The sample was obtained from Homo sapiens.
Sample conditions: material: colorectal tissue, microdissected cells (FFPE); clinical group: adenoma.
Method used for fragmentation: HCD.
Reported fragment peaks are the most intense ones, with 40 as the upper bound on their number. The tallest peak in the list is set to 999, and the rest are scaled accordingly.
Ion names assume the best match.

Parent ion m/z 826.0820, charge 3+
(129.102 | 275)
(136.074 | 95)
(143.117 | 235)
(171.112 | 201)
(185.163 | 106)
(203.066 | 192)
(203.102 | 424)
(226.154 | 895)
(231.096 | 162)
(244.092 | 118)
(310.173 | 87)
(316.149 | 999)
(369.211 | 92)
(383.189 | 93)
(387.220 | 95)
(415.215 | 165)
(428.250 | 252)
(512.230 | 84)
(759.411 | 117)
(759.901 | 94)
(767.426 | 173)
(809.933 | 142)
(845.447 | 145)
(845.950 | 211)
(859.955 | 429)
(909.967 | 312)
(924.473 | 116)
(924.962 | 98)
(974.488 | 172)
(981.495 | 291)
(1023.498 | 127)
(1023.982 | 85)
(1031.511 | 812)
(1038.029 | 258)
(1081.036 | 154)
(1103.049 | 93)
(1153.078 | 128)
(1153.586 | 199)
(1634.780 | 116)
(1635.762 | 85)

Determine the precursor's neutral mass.
It is 2475.224 Da, since (m/z − 1.00728) × 3 gives that value.

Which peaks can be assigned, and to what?
136.07 Imm-Y; 203.07 b2; 203.10 y2; 226.15 PK internal; 244.09 NE internal; 316.15 b3; 387.22 a4; 415.22 b4; 428.25 y4; 512.23 b5-NH3; 759.41 y13++; 767.43 y7; 809.93 y14++; 845.45 y15++; 845.95 y15++ isotope; 909.97 y16++; 974.49 y17++; 1031.51 y18++; 1081.04 y19++

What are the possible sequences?
SDLVNEEATGQFRVYPELPKPS (confidence 0.99)

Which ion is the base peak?
m/z 316.149 is identified as b3, representing the first 3 residues (SDL), charge 1+.

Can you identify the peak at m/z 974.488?
Identity of m/z 974.488: y17++ - the last 17 residues (EEATGQFRVYPELPKPS), charge 2+.